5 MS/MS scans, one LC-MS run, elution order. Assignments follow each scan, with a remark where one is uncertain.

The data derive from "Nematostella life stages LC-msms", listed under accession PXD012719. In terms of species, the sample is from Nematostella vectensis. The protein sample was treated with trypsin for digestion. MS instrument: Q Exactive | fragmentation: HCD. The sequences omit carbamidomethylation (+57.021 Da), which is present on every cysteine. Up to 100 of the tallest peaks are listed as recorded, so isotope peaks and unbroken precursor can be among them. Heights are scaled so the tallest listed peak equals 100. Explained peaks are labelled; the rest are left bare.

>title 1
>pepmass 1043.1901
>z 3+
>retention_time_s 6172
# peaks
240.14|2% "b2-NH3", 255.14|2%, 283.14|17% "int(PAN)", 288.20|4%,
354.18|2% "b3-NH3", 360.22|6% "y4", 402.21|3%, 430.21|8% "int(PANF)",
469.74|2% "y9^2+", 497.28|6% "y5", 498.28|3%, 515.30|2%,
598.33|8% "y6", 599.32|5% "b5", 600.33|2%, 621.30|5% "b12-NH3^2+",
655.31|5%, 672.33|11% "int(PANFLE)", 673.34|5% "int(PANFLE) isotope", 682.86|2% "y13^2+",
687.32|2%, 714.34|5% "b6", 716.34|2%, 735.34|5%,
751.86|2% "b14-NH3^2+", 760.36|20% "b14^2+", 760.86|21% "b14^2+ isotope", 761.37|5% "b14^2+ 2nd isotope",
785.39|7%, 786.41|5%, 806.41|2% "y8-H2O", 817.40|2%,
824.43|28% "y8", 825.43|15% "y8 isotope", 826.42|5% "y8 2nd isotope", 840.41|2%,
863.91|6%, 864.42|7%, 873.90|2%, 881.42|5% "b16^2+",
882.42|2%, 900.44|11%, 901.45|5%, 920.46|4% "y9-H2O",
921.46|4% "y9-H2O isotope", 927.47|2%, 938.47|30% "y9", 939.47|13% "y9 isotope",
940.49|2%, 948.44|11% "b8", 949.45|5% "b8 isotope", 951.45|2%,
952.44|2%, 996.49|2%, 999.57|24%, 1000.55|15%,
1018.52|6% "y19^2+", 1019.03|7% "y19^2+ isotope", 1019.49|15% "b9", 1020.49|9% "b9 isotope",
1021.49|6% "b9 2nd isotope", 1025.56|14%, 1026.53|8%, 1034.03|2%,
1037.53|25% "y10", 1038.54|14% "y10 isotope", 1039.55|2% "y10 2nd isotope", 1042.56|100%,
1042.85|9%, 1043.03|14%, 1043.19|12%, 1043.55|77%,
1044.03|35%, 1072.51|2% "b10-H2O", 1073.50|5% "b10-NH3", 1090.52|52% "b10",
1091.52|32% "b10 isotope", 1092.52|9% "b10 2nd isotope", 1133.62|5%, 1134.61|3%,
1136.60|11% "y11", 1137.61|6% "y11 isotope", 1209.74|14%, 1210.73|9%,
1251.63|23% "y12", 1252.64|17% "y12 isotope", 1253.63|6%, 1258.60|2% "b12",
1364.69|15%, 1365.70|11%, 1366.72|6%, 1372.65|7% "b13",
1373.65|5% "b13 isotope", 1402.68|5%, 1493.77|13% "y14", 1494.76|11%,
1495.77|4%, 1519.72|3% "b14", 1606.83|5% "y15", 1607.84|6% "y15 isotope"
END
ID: KQNLDDAYAAPANFLEIDVVNPETHGVGK with an M+2 precursor 99%
Bond coverage: 18 of 28
Neutral mass: 3126.548 Da (M+2 peak)

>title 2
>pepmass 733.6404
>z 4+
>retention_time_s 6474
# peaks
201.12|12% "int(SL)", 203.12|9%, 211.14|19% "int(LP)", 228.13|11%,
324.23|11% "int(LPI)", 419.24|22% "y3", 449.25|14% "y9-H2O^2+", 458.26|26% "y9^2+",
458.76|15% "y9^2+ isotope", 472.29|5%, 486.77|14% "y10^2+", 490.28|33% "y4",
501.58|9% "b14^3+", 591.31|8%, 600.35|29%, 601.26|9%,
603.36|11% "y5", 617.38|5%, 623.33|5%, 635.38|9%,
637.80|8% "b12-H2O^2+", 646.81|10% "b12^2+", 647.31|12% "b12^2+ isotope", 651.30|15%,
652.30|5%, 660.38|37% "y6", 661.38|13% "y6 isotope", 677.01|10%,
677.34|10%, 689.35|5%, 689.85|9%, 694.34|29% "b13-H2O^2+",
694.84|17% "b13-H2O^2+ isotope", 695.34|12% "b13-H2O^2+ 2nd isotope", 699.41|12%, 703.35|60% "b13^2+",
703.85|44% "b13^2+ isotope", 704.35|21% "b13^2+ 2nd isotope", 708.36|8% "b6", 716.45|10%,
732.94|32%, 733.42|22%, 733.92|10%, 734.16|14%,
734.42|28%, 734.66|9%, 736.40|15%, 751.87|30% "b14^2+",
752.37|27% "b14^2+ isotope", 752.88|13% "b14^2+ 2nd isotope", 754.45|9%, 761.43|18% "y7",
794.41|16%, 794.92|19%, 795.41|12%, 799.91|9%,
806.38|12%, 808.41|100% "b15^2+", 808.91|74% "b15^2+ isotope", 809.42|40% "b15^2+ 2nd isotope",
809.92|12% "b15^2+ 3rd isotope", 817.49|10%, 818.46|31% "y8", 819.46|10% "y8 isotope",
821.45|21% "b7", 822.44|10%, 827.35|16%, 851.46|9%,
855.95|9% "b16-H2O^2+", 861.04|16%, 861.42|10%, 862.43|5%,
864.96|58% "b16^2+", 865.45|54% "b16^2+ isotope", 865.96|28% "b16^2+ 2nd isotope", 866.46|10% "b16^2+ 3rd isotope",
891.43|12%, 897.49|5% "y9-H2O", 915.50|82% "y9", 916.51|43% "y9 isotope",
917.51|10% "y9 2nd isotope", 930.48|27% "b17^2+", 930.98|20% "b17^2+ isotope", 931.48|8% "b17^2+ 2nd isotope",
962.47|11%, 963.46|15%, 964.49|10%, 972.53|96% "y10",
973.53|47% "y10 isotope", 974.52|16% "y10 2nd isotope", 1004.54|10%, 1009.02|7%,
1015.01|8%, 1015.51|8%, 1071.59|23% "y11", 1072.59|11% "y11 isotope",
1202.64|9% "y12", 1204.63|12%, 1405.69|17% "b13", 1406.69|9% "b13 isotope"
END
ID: KAHSFHLPDDGSLPIIMVGPGTGIAPFR with an M+1 precursor 99%
Bond coverage: 16 of 27
Neutral mass: 2930.532 Da (M+1 peak)

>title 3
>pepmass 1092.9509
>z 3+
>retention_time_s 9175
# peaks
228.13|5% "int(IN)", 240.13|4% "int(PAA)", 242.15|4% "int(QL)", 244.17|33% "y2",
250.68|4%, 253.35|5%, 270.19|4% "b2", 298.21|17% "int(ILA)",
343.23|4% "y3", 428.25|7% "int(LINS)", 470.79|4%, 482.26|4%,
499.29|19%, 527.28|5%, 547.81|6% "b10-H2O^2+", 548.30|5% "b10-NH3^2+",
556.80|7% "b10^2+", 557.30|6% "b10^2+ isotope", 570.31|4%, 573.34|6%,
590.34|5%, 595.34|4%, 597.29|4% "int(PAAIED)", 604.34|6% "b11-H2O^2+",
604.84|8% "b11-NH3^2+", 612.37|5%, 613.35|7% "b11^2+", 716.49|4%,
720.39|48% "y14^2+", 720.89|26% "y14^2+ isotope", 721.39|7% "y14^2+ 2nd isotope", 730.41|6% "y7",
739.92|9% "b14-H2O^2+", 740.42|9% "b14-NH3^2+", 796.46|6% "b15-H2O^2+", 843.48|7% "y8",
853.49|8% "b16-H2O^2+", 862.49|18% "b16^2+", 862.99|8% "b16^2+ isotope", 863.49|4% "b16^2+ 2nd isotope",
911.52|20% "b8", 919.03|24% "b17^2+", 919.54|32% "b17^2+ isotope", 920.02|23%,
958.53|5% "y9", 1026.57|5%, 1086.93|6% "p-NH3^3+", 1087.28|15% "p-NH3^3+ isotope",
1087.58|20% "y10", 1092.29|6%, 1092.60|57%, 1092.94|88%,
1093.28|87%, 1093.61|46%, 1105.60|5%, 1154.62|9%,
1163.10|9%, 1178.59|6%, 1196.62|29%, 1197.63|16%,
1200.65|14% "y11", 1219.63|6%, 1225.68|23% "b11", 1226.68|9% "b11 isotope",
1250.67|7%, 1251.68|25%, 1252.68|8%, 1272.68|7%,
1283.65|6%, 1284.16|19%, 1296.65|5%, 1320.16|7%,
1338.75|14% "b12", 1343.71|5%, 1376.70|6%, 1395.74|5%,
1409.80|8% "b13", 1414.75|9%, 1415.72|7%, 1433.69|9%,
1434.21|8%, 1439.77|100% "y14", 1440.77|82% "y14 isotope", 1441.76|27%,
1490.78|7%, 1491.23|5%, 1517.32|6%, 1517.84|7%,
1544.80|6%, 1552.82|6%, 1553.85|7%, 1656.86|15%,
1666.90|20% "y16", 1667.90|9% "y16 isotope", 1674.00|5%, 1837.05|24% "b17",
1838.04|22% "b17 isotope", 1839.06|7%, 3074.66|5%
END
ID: LREGTQLINSILASLNLPAAIEDLSGDKVPK with an M+1 precursor 99%
Bond coverage: 16 of 30
Neutral mass: 3275.831 Da (M+1 peak)

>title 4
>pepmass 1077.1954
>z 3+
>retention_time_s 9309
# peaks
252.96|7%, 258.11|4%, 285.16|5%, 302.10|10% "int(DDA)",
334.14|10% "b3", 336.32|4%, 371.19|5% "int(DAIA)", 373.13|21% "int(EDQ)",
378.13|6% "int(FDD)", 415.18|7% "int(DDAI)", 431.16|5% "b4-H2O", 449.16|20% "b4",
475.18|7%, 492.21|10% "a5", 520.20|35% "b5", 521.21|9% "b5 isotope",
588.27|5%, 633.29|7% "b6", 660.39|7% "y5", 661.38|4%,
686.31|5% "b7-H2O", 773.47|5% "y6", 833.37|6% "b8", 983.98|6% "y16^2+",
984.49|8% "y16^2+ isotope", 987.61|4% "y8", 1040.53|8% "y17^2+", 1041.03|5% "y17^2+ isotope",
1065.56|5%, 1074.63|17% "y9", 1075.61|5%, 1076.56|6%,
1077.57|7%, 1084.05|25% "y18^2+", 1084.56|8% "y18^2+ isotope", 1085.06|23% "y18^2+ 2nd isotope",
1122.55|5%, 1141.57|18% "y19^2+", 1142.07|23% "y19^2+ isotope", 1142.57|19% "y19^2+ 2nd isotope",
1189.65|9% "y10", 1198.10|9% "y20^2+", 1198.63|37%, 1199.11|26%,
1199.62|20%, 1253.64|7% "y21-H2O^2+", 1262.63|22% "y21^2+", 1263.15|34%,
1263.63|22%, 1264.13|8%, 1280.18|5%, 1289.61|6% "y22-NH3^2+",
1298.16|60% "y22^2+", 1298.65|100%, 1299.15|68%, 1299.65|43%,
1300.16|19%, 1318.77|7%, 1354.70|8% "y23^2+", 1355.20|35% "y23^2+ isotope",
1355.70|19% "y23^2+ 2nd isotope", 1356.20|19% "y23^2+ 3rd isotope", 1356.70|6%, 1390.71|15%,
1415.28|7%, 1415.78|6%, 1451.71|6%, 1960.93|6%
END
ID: AFDDAIAELDSLNEDQYKDSTLIMQLLR with an M+2 precursor 99%
Bond coverage: 15 of 27
Neutral mass: 3228.564 Da (M+2 peak)

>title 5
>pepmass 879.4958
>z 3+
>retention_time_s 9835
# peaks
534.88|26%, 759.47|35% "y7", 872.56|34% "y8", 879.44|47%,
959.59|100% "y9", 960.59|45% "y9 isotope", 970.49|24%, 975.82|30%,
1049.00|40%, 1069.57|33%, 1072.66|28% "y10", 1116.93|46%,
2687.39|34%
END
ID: TLPLGFTFSFPVQQLSLTSGLLIR with an M+1 precursor 25%; else TLPLGFTFSFPVQ[+0.9840]QLSLTSGLLIR 15%; else TLPLGFTFSFPVQQ[+0.9840]LSLTSGLLIR 15%; else something else 45%
A deamidated peptide is hard to tell from a heavier isotope of the unmodified one.
Neutral mass: 2635.466 Da (M+1 peak)